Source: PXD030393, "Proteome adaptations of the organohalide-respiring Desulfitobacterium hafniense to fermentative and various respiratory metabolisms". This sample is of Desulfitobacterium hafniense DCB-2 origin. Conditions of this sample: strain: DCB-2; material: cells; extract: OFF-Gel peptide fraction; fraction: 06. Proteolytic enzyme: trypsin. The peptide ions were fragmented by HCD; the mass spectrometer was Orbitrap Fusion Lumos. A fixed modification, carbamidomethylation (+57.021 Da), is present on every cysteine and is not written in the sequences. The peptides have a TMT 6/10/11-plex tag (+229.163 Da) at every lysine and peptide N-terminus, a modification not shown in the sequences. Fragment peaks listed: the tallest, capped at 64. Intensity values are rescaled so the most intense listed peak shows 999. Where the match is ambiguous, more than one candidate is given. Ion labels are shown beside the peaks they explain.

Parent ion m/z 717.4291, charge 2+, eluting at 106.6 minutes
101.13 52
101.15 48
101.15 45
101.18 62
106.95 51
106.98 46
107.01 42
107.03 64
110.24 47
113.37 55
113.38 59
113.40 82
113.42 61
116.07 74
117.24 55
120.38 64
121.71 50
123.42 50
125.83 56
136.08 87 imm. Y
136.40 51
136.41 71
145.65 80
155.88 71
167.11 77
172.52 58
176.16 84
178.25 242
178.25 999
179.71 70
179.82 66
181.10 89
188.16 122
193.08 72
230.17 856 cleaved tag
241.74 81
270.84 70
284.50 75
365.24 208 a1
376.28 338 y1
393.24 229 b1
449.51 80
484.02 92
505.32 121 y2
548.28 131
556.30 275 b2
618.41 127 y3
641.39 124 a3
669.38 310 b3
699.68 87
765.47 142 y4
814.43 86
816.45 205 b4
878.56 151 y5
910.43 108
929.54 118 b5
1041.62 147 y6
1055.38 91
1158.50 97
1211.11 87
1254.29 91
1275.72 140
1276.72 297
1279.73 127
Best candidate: YYLFLQ(deam)K
Match confidence: 99%
Modified residues: deamidation on Q6; Molecular formula: C66[13C]8H110N10[15N]2O16; Monoisotopic mass: 1432.8372 Da; Precursor mass error: +4.5 ppm; Explained intensity: 41%; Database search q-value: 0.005; Protein match: Ni/Fe-hydrogenase, b-type cytochrome subunit (Dhaf_2741, B8FWF5); Residues: 93-99; Measured neutral mass: 1432.844 Da; Stretches of unproven order: none